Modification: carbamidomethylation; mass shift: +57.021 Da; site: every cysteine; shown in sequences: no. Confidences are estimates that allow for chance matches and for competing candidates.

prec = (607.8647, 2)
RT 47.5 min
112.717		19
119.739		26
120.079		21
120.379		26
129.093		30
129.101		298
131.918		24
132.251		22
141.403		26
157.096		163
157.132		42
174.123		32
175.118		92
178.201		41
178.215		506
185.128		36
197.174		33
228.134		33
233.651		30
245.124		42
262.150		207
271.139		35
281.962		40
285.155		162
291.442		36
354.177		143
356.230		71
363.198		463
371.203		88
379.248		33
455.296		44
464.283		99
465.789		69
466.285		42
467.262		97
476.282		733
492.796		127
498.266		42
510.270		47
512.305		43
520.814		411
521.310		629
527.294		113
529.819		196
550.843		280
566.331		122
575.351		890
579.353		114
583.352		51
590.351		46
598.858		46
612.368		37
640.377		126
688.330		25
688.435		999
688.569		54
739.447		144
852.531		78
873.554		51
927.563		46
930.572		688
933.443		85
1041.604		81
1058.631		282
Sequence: GVQK[GG]LVLTSR (99%)
PTMs: a diglycine remnant of ubiquitin on K4
Chemical formula: C52H95N17O16
Calculated mass: 1213.7143 Da
Bond coverage: 9 of 9
Protein: Fatty acid synthase (FASN, P49327)
Location: 1908-1917
Species: Homo sapiens
Residues the ladder does not order: none
Interpreted peaks: 688.435 [y6], 575.351 [y5], 476.282 [y4], 930.572 [y7], 521.310 [y8-NH3++], 363.198 [y3], 129.101 [a2], 1058.631 [y8], 262.150 [y2], 529.819 [y8++], 157.096 [b2], 285.155 [b3], 739.447 [b6], 640.377 [b5], 579.353 [y9++], 527.294 [b4], 175.118 [y1], 371.203 [internal-QK[GG]], 1041.604 [y8-NH3], 852.531 [b7], 356.230 [internal-K[GG]L], 465.789 [y7++], 583.352 [internal-VQK[GG]L], 510.270 [b4-NH3], 598.858 [parent-H2O++], 455.296 [internal-K[GG]LV], 245.124 [y2-NH3], 228.134 [internal-VQ]

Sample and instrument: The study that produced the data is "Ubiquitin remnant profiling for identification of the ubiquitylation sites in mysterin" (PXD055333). Source species: Homo sapiens. The protein sample was treated with trypsin for digestion. Tandem mass spectra were obtained on Orbitrap Fusion Lumos by means of HCD fragmentation.